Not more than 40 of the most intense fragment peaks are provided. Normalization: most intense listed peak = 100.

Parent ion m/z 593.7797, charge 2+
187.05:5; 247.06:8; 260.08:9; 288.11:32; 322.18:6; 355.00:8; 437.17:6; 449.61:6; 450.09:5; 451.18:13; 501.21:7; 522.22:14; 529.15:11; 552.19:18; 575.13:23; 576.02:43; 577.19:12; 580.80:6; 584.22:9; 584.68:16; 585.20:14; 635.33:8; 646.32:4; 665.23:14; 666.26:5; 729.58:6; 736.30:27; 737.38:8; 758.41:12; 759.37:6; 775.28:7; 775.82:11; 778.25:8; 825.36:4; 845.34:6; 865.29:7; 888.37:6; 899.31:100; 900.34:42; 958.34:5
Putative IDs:
  TWYALDDFR (prob. 99%)
Mods: none | Chemical formula: C56H75N13O16 | Precursor error: -0.5 ppm | Explained intensity: 59% | Protein's organism: Saccharomyces cerevisiae | Observed mass: 1185.545 Da | Residues whose order the peaks leave open: T1-W2, F8-R9
Peak annotations: [(322.18, "y_2"), (437.17, "y_3"), (552.19, "y_4"), (665.23, "y_5"), (736.30, "y_6"), (899.31, "y_7"), (450.09, "y_7^2"), (288.11, "b_2"), (451.18, "b_3"), (522.22, "b_4"), (635.33, "b_5"), (865.29, "b_7"), (260.08, "a_2"), (584.68, "parent-H2O^2"), (666.26, "y_5 isotope"), (737.38, "y_6 isotope"), (900.34, "y_7 isotope")]

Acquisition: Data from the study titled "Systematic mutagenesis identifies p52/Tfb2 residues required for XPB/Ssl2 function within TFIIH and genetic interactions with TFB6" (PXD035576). Sampled organism(s): Saccharomyces cerevisiae. Recorded for this sample: material: Rad3-protein A immunoprecipitate (TFIIH) from whole-cell extract; medium: CSM minus leucine; extract: IgG pull-down, TEV elution, trypsin digest. Enzyme used for proteolysis: trypsin. Instrument of acquisition: Orbitrap Eclipse. MS2 resolution: low (0.5 m/z tolerance).